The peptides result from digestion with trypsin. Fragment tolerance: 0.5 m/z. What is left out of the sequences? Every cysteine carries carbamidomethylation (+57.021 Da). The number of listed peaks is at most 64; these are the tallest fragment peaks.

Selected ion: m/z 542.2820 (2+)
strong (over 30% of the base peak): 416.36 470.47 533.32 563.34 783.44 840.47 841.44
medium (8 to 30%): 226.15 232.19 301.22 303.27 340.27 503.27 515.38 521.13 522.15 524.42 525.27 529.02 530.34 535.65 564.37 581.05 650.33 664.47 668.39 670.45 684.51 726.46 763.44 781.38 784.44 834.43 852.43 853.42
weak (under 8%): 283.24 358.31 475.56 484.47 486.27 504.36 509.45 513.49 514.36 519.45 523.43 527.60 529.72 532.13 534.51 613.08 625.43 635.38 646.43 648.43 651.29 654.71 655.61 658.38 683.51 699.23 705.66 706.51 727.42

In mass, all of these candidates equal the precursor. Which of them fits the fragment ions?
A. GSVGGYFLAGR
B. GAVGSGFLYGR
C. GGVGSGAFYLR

Answer: A
Match counts for b and y ions: 15 for A, 4 for B and 4 for C.

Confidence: 99%
Assigned peaks: b3-18 (226.15); y2 (232.19); b4-18 (283.24); b4 (301.22); y3 (303.27); b5-18 (340.27); b5 (358.31); y4 (416.36); y9^2 (470.47); b6-18 (503.27); b6-18 iso1 (504.36); b6 (521.13); b6 iso1 (522.15); precursor-18^2 (533.32); y5 (563.34); y5 iso1 (564.37); b7-18 (650.33); b7-18 iso1 (651.29); b7 (668.39); y6 (726.46); y6 iso1 (727.42); b8-18 (763.44); b8 (781.38); y7 (783.44); y7 iso1 (784.44); b9-18 (834.43); y8 (840.47); y8 iso1 (841.44); b9 (852.43); b9 iso1 (853.42)